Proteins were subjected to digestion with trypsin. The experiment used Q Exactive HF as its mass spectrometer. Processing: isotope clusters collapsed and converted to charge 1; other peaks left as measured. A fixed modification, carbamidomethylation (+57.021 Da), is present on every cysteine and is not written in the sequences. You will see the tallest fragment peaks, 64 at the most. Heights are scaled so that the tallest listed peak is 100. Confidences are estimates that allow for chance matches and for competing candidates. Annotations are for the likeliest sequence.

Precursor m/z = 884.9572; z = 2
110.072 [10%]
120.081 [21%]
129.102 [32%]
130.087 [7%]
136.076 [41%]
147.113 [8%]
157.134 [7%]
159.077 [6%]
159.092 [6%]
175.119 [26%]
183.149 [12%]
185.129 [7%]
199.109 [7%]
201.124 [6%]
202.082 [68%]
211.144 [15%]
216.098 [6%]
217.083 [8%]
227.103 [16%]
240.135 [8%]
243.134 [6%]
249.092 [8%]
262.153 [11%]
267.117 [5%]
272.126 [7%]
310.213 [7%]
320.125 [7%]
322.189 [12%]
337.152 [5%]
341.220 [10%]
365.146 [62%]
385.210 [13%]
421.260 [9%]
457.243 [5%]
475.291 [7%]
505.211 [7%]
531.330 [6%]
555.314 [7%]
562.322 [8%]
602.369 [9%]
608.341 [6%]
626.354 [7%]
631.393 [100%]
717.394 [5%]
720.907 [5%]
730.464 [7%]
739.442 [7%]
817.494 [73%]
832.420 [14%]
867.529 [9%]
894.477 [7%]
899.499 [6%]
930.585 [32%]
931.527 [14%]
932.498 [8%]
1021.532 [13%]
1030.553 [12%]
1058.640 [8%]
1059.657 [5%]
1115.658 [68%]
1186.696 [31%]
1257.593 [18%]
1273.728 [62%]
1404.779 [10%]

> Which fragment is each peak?
175.119 y1 +R, 322.189 y2 +F, 421.260 y3 +V, 631.393 y5 +PI, 730.464 y6 +V, 817.494 y7 +S, 930.585 y8 +I, 1058.640 y9 +Q, 1115.658 y10 +G, 1186.696 y11 +A, 1273.728 y12 +S, 1404.779 y13 +M, 202.082 b2 +SN, 365.146 b3 +Y, 337.152 a3, 159.077 SA internal, 183.149 PI-CO internal, 201.124 IS internal, 211.144 PI internal, 216.098 SAG internal, 310.213 VPI internal, 120.081 imm F, 136.076 imm Y

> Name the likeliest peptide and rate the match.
{"SNYMSAGQISVPIVFR": "99%"}

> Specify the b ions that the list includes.
b2 and b3.

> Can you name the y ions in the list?
y1, y2, y3, y5, y6, y7, y8, y9, y10, y11, y12 and y13.

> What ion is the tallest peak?
The ion at m/z 631.393 is y5, corresponding to the last 5 residues (PIVFR), charge 1+.